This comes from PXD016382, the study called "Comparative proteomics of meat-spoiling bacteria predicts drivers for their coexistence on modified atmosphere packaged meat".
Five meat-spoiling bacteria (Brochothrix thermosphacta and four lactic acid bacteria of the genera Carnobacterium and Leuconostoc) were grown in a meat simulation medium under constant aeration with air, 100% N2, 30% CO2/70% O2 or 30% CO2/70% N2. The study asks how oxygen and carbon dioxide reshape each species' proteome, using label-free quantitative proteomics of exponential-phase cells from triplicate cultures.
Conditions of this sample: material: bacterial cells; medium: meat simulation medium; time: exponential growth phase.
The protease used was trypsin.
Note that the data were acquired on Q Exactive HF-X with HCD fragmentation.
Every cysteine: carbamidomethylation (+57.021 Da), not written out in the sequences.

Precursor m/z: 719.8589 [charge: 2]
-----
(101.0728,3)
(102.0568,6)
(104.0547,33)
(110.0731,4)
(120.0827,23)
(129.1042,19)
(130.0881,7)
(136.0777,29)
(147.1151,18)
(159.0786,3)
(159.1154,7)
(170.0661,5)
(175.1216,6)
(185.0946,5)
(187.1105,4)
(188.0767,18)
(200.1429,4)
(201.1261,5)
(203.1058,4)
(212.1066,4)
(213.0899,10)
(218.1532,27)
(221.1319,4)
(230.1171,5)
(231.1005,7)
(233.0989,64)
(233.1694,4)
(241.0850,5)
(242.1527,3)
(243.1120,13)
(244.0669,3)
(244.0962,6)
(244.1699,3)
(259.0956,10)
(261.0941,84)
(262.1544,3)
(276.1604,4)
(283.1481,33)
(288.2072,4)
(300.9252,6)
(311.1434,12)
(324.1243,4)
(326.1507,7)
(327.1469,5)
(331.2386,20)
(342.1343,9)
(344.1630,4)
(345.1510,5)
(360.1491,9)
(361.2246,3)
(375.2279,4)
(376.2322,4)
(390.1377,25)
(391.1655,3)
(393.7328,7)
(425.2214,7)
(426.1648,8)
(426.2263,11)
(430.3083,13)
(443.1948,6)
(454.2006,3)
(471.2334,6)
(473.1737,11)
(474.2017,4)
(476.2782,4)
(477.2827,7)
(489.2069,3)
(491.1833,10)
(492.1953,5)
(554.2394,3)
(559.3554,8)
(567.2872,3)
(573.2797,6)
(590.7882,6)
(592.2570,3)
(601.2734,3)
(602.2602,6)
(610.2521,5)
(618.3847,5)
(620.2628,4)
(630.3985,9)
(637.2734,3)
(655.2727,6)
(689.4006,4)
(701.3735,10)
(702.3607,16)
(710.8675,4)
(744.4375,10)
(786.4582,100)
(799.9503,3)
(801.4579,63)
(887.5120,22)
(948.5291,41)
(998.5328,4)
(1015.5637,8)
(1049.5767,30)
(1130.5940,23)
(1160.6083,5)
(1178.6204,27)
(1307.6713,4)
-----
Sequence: MEETFGNAEVIAK
Match confidence: 99%
PTMs: none
Chemical formula: C62H99N15O22S
Theoretical neutral mass: 1437.6810 Da
Mass error: +15.5 ppm
Intensity explained: 52%
Bond coverage: 11 of 12
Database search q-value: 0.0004
Order not shown by the fragments: N7-A8
Annotated peaks: 102.0568: imm(E); 104.0547: imm(M); 120.0827: imm(F); 129.1042: y1-H2O; 130.0881: y1-NH3; 147.1151: y1; 200.1429: y2-H2O; 201.1261: y2-NH3; 203.1058: ET-CO internal; 213.0899: ET-H2O internal; 218.1532: y2; 231.1005: ET internal; 233.0989: a2; 241.0850: EE-H2O internal; 243.1120: GNA internal; 259.0956: EE internal; 261.0941: b2; 331.2386: y3; 390.1377: b3; 430.3083: y4; 473.1737: b4-H2O; 491.1833: b4; 559.3554: y5; 744.4375: y7; 801.4579: y8; 948.5291: y9; 1049.5767: y10; 1160.6083: y11-H2O; 1178.6204: y11; 1307.6713: y12